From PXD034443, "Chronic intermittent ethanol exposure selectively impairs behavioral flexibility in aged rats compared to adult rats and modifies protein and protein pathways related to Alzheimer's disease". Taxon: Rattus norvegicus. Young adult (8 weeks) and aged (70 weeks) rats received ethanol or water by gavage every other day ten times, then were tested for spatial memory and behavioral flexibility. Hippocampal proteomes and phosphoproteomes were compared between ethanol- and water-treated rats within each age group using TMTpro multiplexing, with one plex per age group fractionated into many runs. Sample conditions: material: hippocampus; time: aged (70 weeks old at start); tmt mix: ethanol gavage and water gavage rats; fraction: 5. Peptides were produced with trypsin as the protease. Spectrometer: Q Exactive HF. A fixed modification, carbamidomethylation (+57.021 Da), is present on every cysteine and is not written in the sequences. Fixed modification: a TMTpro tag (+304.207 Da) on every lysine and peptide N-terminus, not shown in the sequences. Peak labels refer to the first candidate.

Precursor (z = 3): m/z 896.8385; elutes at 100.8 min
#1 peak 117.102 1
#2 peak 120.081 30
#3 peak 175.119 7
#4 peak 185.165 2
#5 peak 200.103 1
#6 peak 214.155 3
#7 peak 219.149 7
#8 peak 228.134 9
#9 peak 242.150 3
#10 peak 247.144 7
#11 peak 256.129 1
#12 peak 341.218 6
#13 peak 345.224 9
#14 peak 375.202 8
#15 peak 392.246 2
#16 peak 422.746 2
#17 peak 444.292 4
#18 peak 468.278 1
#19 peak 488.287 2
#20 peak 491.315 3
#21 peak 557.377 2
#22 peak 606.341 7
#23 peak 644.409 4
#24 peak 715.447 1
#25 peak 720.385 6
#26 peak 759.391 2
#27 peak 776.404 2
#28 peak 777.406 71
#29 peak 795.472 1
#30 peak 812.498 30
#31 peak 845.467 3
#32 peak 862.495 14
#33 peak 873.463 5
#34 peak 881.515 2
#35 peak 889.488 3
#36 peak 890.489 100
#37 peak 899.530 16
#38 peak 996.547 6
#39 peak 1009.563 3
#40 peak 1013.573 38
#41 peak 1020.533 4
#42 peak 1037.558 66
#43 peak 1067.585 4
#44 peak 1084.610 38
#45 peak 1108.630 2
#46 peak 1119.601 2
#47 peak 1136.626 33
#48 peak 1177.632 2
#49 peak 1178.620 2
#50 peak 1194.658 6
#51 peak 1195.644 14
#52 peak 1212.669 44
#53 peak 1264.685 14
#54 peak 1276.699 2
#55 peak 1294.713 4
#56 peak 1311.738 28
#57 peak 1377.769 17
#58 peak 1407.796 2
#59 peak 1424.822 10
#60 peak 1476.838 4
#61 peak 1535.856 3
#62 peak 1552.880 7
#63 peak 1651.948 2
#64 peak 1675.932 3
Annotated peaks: 175.119: y1 +R | 345.224: y3 +GL | 444.292: y4 +V | 557.377: y5 +L | 644.409: y6 +S | 715.447: y7 +A | 812.498: y8 +P | 899.530: y9 +S | 1013.573: y10 +N | 1084.610: y11 +A | 1212.669: y12 +Q | 1311.738: y13 +V | 1424.822: y14 +L | 1552.880: y15 +Q | 1651.948: y16 +V | 392.246: b1 +S | 491.315: b2 +V | 606.341: b3 +D | 720.385: b4 +N | 777.406: b5 +G | 890.489: b6 +I | 1037.558: b7 +F | 1136.626: b8 +V | 1264.685: b9 +Q | 1377.769: b10 +L | 1476.838: b11 +V | 1675.932: b13 +QA | 795.472: y8-NH3 | 881.515: y9-H2O | 996.547: y10-NH3 | 1067.585: y11-NH3 | 1194.658: y12-H2O | 1195.644: y12-NH3 | 1294.713: y13-NH3 | 1407.796: y14-NH3 | 1535.856: y15-NH3 | 759.391: b5-H2O | 873.463: b6-NH3 | 1020.533: b7-NH3 | 1119.601: b8-NH3 | 862.495: a6 | 1009.563: a7 | 1108.630: a8 | 200.103: internal-QA | 214.155: internal-QL-CO | 219.149: internal-FV-CO | 228.134: internal-VQ | 242.150: internal-QL | 247.144: internal-FV | 256.129: internal-SPA | 341.218: internal-VQL | 375.202: internal-FVQ | 468.278: internal-PASLV | 488.287: internal-IFVQ | 120.081: imm F
Best hit: SVDNGIFVQLVQANSPASLVGLR
Certainty: 0.99
Formula: C113[13C]7H199N31[15N]2O36; Calculated monoisotopic mass: 2687.4931 Da; Precursor mass error: +0.2 ppm; Backbone bonds with an ion: 21 of 22; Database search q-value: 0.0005; Protein's organism: Rattus norvegicus; Order not shown by the fragments: G21-L22